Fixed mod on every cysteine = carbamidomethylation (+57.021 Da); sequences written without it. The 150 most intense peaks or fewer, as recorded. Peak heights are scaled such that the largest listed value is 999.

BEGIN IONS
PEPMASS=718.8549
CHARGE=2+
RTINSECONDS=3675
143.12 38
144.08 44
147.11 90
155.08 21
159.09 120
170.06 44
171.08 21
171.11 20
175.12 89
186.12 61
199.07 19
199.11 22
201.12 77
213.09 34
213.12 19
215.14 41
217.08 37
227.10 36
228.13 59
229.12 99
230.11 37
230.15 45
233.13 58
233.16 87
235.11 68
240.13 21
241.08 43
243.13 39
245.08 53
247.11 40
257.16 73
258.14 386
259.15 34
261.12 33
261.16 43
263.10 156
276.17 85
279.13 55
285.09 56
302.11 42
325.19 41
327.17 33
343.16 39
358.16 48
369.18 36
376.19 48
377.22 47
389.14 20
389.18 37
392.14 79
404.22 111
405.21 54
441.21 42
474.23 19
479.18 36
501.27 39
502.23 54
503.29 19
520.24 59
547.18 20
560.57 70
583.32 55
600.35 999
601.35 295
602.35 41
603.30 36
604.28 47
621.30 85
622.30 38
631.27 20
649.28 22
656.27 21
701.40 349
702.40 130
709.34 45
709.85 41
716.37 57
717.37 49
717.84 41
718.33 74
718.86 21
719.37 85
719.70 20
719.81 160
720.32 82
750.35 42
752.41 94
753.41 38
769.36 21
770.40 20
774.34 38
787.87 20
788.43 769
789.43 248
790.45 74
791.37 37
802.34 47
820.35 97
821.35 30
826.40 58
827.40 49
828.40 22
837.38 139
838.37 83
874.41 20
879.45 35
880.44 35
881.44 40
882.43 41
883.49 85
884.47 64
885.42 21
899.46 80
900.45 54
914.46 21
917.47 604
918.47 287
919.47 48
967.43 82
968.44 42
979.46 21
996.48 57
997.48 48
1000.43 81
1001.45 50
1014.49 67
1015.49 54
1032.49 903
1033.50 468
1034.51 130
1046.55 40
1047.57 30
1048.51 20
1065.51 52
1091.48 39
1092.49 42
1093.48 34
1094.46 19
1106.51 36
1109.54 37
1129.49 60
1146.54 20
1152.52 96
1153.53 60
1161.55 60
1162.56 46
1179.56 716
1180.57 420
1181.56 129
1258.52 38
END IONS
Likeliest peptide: SGIFDESTPVQTR (0.99)
Chemical formula: C61H97N17O23
Calculated mass: 1435.6943 Da
Share of listed intensity explained: 64%
Bonds covered: 10 of 12
Precursor neutral mass: 1435.695 Da
Explained peaks: 600.35 y5 | 1032.49 y9 | 788.43 y7 | 1179.56 y10 | 917.47 y8 | 1033.50 y9 M+1 | 1180.57 y10 M+1 | 258.14 b3 | 701.40 y6 | 601.35 y5 M+1 | 918.47 y8 M+1 | 789.43 y7 M+1 | 263.10 FD internal | 702.40 y6 M+1 | 1034.51 y9 M+2 | 1181.56 y10 M+2 | 404.22 y3 | 175.12 y1 | 276.17 y2 | 899.46 y8-H2O | 392.14 FDE internal | 235.11 FD-CO internal | 1014.49 y9-H2O | 1161.55 b11 | 520.24 b5 | 228.13 VQ internal | 583.32 y5-NH3 | 405.21 b4 | 1015.49 y9-H2O M+1 | 502.23 b5-H2O | 245.08 DE internal | 919.47 y8 M+2 | 376.19 IFD internal | 377.22 a4 | 1162.56 b11 M+1 | 230.15 a3 | 709.85 p-H2O++ | 325.19 PVQ internal | 602.35 y5 M+2 | 143.12 GI-CO internal | 217.08 ES internal | 230.11 QT internal | 259.15 b3 M+1 | 199.11 TP internal | 649.28 b6 | 240.13 b3-H2O | 171.11 GI internal | 631.27 b6-H2O | 503.29 y4 | 199.07 ES-H2O internal

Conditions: The specimen is from Homo sapiens. Recorded for this sample: strain: NB4; material: cells; medium: RPMI-1640; method: label-free nanoLC-MS/MS, Q Exactive, Top10 HCD. How were the ions fragmented? By HCD.